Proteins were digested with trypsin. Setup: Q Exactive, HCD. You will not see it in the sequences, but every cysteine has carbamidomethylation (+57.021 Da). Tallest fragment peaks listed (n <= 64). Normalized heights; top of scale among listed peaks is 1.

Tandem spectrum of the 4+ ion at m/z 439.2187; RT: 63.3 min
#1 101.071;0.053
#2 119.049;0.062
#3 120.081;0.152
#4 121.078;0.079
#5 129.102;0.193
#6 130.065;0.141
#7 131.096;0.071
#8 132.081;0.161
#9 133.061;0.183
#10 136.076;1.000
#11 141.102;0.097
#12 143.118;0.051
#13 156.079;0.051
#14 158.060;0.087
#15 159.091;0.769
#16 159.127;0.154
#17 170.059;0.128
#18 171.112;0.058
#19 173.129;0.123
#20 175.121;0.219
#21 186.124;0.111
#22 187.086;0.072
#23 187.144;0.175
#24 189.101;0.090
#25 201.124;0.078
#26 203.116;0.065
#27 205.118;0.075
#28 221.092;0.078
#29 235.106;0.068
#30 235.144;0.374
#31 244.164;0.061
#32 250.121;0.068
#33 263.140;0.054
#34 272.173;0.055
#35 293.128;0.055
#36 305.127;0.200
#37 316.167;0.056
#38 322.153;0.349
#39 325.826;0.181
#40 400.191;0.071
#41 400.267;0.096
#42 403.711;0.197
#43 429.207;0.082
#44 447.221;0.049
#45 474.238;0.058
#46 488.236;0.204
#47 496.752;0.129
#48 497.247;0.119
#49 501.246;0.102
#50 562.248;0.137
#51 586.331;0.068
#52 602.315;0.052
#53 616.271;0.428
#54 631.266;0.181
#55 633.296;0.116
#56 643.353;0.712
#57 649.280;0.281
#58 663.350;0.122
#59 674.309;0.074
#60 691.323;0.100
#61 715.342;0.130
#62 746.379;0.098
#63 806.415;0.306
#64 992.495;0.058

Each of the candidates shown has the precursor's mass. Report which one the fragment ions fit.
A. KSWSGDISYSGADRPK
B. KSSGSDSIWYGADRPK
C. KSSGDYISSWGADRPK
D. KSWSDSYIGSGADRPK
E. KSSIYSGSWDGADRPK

B = KSSGSDSIWYGADRPK.

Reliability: confident, 99%
Fragment annotation:
y1-H2O	129.102
imm. Y	136.076
imm. W	159.091
internal-SI-CO	173.129
internal-SI	201.124
internal-YG	221.092
y2	244.164
internal-GADR	400.191
y3	400.267
y7^2+	403.711
b5-H2O	429.207
b5	447.221
y8-NH3^2+	488.236
y8^2+	496.752
b6	562.248
y5	586.331
b7-H2O	631.266
y6	643.353
b7	649.280
y7	806.415
y8	992.495